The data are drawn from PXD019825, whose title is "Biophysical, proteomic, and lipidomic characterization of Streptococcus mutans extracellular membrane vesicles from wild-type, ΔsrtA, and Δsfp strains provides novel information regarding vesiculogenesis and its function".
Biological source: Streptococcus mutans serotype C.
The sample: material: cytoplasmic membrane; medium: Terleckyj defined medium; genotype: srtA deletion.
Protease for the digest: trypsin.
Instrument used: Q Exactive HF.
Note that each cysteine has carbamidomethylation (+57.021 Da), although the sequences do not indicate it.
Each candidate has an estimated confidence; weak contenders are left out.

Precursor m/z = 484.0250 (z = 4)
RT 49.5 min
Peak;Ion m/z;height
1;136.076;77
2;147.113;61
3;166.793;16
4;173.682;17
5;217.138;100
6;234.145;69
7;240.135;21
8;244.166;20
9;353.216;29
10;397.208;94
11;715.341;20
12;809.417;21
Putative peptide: QKIIENNKDILNLYSK, probability 0.60
Annotation: Y immonium = 136.08; y1+ = 147.11; y2+ = 234.15; b2-NH3+ = 240.14; b3-NH3+ = 353.22; y3+ = 397.21